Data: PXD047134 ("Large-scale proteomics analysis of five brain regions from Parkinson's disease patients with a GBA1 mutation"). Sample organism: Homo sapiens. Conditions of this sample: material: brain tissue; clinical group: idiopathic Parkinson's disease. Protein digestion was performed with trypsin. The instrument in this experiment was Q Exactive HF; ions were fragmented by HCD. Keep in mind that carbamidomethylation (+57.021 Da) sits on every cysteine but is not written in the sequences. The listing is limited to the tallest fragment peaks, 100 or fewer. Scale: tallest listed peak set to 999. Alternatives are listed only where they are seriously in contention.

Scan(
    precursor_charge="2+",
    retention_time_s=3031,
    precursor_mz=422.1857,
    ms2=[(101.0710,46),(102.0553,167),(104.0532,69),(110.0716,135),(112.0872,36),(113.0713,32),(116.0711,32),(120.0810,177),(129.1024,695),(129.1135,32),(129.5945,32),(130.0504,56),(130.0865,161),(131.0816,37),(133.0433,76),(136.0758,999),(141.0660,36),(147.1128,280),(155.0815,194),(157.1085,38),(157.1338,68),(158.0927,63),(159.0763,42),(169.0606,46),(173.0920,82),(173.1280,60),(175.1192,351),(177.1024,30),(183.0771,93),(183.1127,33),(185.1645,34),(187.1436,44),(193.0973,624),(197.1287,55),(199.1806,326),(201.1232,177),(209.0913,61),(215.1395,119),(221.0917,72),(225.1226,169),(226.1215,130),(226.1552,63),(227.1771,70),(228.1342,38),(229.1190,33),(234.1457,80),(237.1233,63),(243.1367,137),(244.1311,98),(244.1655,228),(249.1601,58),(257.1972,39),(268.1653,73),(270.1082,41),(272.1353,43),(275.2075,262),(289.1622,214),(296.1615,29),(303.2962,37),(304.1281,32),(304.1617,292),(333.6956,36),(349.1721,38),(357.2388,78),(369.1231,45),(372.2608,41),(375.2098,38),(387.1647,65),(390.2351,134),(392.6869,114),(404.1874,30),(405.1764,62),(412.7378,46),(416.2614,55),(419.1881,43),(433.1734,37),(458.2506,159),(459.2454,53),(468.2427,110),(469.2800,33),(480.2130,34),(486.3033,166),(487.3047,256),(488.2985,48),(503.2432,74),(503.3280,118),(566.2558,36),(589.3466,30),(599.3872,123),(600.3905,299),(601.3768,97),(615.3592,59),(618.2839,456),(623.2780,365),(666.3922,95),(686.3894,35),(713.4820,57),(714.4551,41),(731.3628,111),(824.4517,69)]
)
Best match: GYGFDER
Confidence: secure
Also possible: n/a
Elemental formula: C37H50N10O13 | Monoisotopic mass: 842.3559 Da | Error: +1.1 ppm | Explained intensity: 28% | Bond coverage: 5 of 6 | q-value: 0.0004 | From protein: Ectonucleoside triphosphate diphosphohydrolase 2 (ENTPD2, Q9Y5L3) | Protein's organism: Homo sapiens
Peak labels:
immonium Y	136.0758
a2	193.0973
y5	623.2780
y1	175.1192
y2	304.1617
immonium F	120.0810
immonium E	102.0553
b2	221.0917
y1-NH3	158.0927
y3	419.1881
y1-H2O	157.1085
y4	566.2558
immonium R-NH3	112.0872
immonium R	129.1135